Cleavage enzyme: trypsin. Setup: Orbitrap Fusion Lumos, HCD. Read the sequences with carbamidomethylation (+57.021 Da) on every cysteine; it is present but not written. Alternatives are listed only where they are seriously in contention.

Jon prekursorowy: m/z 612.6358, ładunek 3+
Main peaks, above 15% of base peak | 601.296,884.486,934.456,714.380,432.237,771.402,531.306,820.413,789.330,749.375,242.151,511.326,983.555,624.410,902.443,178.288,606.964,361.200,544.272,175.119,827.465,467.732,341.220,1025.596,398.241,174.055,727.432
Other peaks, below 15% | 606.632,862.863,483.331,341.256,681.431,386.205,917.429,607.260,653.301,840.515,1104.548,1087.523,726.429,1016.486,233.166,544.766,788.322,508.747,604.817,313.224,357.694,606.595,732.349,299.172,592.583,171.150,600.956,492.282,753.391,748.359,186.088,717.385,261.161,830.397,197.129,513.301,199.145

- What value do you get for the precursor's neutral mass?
  Take the m/z, subtract 1.00728, multiply what remains by 3, and you get 1834.886 Da.

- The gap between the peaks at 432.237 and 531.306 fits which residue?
  The gap amounts to 99.069; the matching residue is valine (V) at residue mass 99.068.

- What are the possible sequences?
  KIVSDGNGMNAW(diox)VAWR
Confidence in the match: high, 90%
Other possibilities: none

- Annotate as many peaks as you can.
  y7+ 934.46 | b7+ 714.38 | y3+ 432.24 | b8+ 771.40 | y4+ 531.31 | y6+ 820.41 | y5+ 749.38 | b9+ 902.44 | parent-NH3+++ 606.96 | y2+ 361.20 | y1+ 175.12 | y7++ 467.73 | parent-H2O+++ 606.63 | b3+ 341.26 | b8++ 386.21 | y7-NH3+ 917.43 | b12++ 653.30 | b11+ 1087.52 | b10+ 1016.49 | b10++ 508.75 | b7++ 357.69 | y5-NH3+ 732.35 | b8-H2O+ 753.39 | int. NA 186.09

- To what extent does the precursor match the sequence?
  Calculated m/z 612.6334 implies an error of +3.9 ppm.